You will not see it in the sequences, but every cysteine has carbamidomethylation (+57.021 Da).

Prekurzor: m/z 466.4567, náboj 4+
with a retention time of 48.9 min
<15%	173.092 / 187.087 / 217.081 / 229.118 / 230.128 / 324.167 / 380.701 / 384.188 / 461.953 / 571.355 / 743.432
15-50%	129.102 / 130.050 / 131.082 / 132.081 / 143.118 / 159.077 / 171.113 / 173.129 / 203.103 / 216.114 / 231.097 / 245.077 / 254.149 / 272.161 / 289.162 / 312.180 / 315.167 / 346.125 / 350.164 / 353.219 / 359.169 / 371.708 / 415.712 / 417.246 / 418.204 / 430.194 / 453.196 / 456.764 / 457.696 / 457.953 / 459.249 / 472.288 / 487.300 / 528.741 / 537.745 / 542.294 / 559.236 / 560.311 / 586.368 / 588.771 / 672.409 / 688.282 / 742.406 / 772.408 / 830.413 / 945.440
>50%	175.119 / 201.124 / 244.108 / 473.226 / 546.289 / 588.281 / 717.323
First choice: KADDEETEDIEEFHR
Conf.: 50%
Not ruled out: KADDEETEDLEEFHR, 50%
The I/L forms fit the peaks equally well.
Neutral mass: 1861.798 Da
Peak labels for the first candidate: y1 175.119, y3 2+ 230.128, y2 312.180, b3 315.167, int. TED 346.125, y5-H2O 2+ 350.164, y5 2+ 359.169, y6 2+ 415.712, b4 430.194, y3 459.249, prec-H2O 4+ 461.953, y7 2+ 473.226, y8-H2O 2+ 528.741, y8 2+ 537.745, b5 559.236, y4 588.281, b6 688.282, y5 717.323, y6 830.413, y7 945.440

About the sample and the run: Organisms in this study: Caenorhabditis briggsae and Pristionchus pacificus. Experimental condition: material: whole animals (gravid adults); genotype: wild type; treatment: IgG control (rabbit IgG); time: adult; extract: immunoprecipitation. Digestion: trypsin. The spectra come from Q Exactive Plus, and fragmentation was by HCD.